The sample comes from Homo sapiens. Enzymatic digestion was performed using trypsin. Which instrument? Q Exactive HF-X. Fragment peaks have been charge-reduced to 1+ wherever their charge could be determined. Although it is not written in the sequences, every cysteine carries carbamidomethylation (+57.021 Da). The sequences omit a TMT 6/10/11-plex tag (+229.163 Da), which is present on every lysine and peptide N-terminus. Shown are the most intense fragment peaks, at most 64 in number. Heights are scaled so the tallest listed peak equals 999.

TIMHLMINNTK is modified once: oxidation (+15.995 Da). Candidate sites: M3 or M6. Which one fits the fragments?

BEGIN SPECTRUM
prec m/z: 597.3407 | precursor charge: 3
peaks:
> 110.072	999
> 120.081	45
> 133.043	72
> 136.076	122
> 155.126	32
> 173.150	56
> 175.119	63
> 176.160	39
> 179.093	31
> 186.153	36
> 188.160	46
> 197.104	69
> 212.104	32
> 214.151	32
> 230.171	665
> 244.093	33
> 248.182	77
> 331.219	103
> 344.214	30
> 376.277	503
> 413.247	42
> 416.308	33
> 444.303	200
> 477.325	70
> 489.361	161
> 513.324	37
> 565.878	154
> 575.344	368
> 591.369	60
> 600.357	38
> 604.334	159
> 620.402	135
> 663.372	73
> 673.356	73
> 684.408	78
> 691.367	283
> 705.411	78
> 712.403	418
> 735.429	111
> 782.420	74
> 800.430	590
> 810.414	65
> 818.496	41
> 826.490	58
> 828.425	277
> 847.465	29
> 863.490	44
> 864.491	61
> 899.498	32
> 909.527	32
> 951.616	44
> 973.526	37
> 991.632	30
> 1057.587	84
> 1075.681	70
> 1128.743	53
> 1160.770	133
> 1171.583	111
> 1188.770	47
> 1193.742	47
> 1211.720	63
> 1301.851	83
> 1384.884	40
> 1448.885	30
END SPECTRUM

With the modification on M6 there is a fit to b5^2 at 413.247, b3 at 575.344 and b4 at 712.403; with it on M3 there is not. Answer: M6 (TIMHLM(ox)INNTK).

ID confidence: almost certain
Fragment ions: 110.072 -> imm. H, 230.171 -> tag ion, 376.277 -> y1, 712.403 -> b4, 575.344 -> b3, 444.303 -> b2, 331.219 -> b1, 705.411 -> y4, 684.408 -> a4, 477.325 -> y2, 591.369 -> y3, 413.247 -> b5^2, 818.496 -> y5, 416.308 -> a2